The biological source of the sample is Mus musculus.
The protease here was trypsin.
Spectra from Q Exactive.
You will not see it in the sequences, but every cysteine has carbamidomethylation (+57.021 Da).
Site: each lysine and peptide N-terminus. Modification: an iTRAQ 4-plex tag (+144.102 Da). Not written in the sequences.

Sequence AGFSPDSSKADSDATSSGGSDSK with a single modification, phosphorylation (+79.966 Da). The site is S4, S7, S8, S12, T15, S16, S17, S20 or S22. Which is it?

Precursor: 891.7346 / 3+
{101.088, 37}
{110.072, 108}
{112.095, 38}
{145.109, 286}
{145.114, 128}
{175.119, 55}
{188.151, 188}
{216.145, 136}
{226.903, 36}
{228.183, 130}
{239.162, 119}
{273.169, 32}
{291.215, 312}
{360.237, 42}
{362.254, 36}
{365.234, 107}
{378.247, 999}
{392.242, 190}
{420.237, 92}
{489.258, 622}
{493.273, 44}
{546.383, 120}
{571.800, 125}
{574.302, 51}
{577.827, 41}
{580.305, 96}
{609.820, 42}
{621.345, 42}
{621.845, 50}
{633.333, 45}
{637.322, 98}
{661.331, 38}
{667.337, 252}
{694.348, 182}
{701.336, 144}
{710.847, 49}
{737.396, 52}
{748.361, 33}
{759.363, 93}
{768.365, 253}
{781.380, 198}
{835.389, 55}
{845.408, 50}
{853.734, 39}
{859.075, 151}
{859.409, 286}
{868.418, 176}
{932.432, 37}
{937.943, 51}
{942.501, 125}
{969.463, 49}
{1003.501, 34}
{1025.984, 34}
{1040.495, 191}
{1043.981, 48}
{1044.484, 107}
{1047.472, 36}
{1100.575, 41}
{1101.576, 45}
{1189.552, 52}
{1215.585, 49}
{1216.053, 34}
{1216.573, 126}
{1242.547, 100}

S4 is the site: AGFS(ph)PDSSKADSDATSSGGSDSK. What is seen for y17++ at 937.943 and y19++ at 1043.981 fits S4 and does not fit S7. With the modification on S4 there is a fit to y17++ at 937.943 and y19++ at 1043.981; with it on S8 there is not. There is a fit between y17++ at 937.943, y19++ at 1043.981 and y12 at 1242.547 and S4, and none between y17++ at 937.943, y19++ at 1043.981 and y12 at 1242.547 and S12.

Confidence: 99%
Assigned peaks: 145.109 -> tag ion, 188.151 -> a1, 216.145 -> b1, 273.169 -> b2, 291.215 -> y1, 360.237 -> y2-H2O, 378.247 -> y2, 392.242 -> a3, 420.237 -> b3, 489.258 -> b4-H3PO4, 493.273 -> y3, 574.302 -> b9-H3PO4++, 580.305 -> y4, 609.820 -> b10-H3PO4++, 637.322 -> y5, 667.337 -> b11-H3PO4++, 694.348 -> y6, 701.336 -> b6-H3PO4, 710.847 -> b12-H3PO4++, 768.365 -> b13-H3PO4++, 781.380 -> y7, 859.075 -> precursor-H3PO4+++, 859.409 -> precursor-H3PO4+++ M+1, 868.418 -> y8, 937.943 -> y17++, 969.463 -> y9, 1040.495 -> y10, 1043.981 -> y19++, 1044.484 -> y19++ M+1, 1242.547 -> y12